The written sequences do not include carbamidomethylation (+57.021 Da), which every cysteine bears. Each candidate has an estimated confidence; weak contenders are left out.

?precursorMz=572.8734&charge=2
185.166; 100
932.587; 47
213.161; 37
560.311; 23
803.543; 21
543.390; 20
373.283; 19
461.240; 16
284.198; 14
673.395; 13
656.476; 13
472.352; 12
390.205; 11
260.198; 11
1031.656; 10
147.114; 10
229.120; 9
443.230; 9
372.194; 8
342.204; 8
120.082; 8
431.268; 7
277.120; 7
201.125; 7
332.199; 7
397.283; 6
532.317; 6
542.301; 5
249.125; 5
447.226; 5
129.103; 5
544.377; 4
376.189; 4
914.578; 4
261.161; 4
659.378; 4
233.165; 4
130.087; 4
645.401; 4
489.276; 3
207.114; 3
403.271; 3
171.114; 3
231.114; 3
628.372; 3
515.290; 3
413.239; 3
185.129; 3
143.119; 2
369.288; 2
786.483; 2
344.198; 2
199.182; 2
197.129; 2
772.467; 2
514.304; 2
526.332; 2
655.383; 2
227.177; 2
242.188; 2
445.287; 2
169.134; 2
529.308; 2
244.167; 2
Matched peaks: 147.114 is y1, 260.198 is y2, 373.283 is y3, 472.352 is y4, 543.390 is y5, 656.476 is y6, 803.543 is y7, 932.587 is y8, 1031.656 is y9, 213.161 is b2, 342.204 is b3, 489.276 is b4, 673.395 is b6, 772.467 is b7, 129.103 is y1-H2O, 130.087 is y1-NH3, 242.188 is y2-H2O, 914.578 is y8-H2O, 655.383 is b6-H2O, 185.166 is a2, 645.401 is a6, 143.119 is int. AV-CO, 171.114 is int. AV, 185.129 is int. IA, 199.182 is int. LL-CO, 201.125 is int. VE-CO, 227.177 is int. LL, 229.120 is int. VE, 233.165 is int. FI-CO, 249.125 is int. EF-CO, 261.161 is int. FI, 277.120 is int. EF, 284.198 is int. IAV, 332.199 is int. FIA, 372.194 is int. EFI-H2O, 376.189 is int. VEF, 390.205 is int. EFI, 397.283 is int. IAVL, 431.268 is int. FIAV, 461.240 is int. EFIA, 120.082 is immonium F
Ranking:
- IVEFIAVLLK - near certain
Matched intensity: 84% | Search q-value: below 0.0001 | Residues whose order the peaks leave open: none

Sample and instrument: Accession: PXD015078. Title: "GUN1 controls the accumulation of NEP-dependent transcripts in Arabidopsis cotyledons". This sample is of Arabidopsis thaliana origin. Recorded for this sample: strain: Col-0; genotype: wild type; material: seedlings (cotyledons); treatment: lincomycin; time: 6 days after sowing; extract: soluble protein fraction. Enzymatic digestion was performed using trypsin. Instrument | Q Exactive.